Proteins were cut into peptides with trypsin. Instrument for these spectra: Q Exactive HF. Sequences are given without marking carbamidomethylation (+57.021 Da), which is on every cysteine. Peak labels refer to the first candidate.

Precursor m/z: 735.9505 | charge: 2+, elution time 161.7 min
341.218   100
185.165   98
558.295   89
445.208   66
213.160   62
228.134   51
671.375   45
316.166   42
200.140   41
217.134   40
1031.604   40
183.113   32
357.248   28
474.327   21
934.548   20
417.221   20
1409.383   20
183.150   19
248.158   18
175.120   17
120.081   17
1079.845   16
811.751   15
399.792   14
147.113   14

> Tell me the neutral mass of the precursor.
A neutral mass of 1469.886 Da follows from (m/z − 1.00728) × 2.

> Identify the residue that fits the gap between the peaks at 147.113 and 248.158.
The residue mass of threonine (T) is 101.048, which matches the gap of 101.045.

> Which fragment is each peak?
147.11 (y1) | 248.16 (y2) | 474.33 (y4) | 934.55 (y8) | 1031.60 (y9) | 213.16 (b2) | 341.22 (b3) | 185.17 (a2) | 200.14 (int. VQ-28) | 228.13 (int. VQ) | 316.17 (int. PFA) | 445.21 (int. PFAE) | 671.38 (int. PFAELI) | 120.08 (Imm-F)

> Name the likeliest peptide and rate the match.
IVQVPFAELILTK 99%

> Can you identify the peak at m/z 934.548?
m/z 934.548: y8, the last 8 residues (FAELILTK), charge 1+.

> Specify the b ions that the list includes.
b2 and b3.

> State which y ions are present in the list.
y1, y2, y4, y8 and y9.

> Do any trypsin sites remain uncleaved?
None were missed.